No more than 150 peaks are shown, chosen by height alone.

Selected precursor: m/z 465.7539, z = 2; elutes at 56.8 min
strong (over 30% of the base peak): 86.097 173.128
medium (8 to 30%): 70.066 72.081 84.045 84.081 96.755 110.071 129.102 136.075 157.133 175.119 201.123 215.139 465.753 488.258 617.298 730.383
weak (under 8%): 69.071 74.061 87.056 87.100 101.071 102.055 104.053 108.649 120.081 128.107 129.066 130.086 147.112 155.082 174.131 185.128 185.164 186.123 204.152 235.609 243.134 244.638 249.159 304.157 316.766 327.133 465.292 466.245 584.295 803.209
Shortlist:
1. SIIEAQNR | 95%
Chemical formula: C38H67N13O14; Monoisotopic mass: 929.4930 Da; Precursor error: +0.2 ppm; Bonds covered: 4 of 7; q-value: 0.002; Precursor neutral mass: 929.493 Da
Fragment ions:
| m/z | ion |
|---|---|
| 84.05 | imm E-H2O |
| 86.10 | imm L/I |
| 87.06 | imm N |
| 87.10 | imm L/I 13C |
| 101.07 | imm Q |
| 102.06 | imm E |
| 173.13 | a2+ |
| 174.13 | a2+ 13C |
| 175.12 | y1+ |
| 201.12 | b2+ |
| 215.14 | IE-CO internal |
| 243.13 | IE internal |
| 465.75 | parent++ |
| 488.26 | y4+ |
| 617.30 | y5+ |
| 730.38 | y6+ |

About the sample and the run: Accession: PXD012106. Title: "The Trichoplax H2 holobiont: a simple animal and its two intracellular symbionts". Sample source (organism): Trichoplax sp. H2. Sample details: material: whole animals. The sample was digested using trypsin. Which instrument and fragmentation? Q Exactive and HCD.